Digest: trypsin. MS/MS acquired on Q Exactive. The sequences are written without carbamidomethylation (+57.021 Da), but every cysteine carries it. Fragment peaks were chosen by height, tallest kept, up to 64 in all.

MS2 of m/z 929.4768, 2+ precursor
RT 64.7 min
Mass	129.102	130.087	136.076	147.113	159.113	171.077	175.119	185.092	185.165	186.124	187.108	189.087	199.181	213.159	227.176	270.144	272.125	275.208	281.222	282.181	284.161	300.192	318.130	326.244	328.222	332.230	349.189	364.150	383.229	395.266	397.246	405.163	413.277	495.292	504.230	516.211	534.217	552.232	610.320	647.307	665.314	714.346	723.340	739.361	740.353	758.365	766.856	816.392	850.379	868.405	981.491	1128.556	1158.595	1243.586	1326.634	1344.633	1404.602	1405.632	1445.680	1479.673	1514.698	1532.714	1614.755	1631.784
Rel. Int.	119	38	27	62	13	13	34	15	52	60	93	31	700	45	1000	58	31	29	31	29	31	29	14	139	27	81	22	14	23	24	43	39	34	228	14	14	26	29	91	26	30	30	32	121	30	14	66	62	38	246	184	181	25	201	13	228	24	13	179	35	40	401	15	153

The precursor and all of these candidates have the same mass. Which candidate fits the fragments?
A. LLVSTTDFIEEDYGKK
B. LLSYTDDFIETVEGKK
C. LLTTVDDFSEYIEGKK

A fits best. The counts of b and y ions that match are 20 for A, 6 for B and 7 for C.

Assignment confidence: confident, 99%
What each peak is: b2+ 227.176, a2+ 199.181, y13+ 1532.714, y7+ 868.405, y11+ 1344.633, y4+ 495.292, y10+ 1243.586, y8+ 981.491, y9+ 1128.556, y12+ 1445.680, y14+ 1631.784, b3+ 326.244, y6+ 739.361, y1-H2O+ 129.102, int VS 187.108, y5+ 610.320, y3+ 332.230, y13++ 766.856, y1+ 147.113, y14++ 816.392, int GK 186.124, int LV-CO 185.165, int LV 213.159, y13-H2O+ 1514.698, int STTD 405.163, y1-NH3+ 130.087, b4+ 413.277, y12++ 723.340, int ST 189.087, y2+ 275.208, int LVS 300.192, int LVS-H2O 282.181, immonium Y 136.076, b4-H2O+ 395.266, int YGK 349.189, y14-NH3+ 1614.755, int TTD 318.130, int TDF 364.150, int VS-CO 159.113, int ST-H2O 171.077